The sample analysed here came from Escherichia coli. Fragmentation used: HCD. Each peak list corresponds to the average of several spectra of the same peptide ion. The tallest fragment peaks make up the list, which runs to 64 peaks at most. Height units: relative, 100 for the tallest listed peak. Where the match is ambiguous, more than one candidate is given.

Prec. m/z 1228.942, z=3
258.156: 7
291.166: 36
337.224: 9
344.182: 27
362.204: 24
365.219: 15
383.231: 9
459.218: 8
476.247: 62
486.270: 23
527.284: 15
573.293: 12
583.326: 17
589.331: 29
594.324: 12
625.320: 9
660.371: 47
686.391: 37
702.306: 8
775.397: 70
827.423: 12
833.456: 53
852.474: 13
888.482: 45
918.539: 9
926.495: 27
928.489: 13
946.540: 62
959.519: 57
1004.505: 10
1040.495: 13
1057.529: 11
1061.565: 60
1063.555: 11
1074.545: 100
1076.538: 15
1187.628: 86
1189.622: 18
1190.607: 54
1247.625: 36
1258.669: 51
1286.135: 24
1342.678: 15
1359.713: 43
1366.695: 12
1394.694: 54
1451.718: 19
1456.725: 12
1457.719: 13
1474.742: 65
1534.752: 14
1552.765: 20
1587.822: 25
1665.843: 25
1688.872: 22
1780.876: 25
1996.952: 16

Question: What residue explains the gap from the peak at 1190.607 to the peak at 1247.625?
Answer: The residue mass of glycine (G) is 57.021, which matches the gap of 57.018.

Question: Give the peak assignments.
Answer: 291.166: y(3) +SGK, 362.204: y(4) +A, 476.247: y(5) +N, 589.331: y(6) +L, 660.371: y(7) +A, 775.397: y(8) +D, 888.482: y(9) +L, 959.519: y(10) +A, 1074.545: y(11) +D, 1187.628: y(12) +L, 594.324: y(12)++, 1258.669: y(13) +A, 1359.713: y(14) +T, 1474.742: y(15) +D, 1587.822: y(16) +L, 1688.872: y(17) +T, 258.156: b(2) +TR, 486.270: b(4) +ID, 686.391: b(6) +SL, 833.456: b(7) +F, 946.540: b(8) +L, 1061.565: b(9) +D, 1190.607: b(10) +E, 1247.625: b(11) +G, 1394.694: b(12) +F, 1451.718: b(13) +G, 1552.765: b(14) +T, 1665.843: b(15) +L, 1780.876: b(16) +D, 1996.952: b(18) +SE, 459.218: y(5)-NH3, 1342.678: y(14)-NH3, 1456.725: y(15)-H2O, 1457.719: y(15)-NH3, 1534.752: b(14)-H2O, 1040.495: b(19)-H2O++, 918.539: a(8), 1366.695: a(12), 344.182: ETL internal

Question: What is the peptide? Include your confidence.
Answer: TRIDSLFLDEGFGTLDSETLDTALDALDALNASGK [0.99]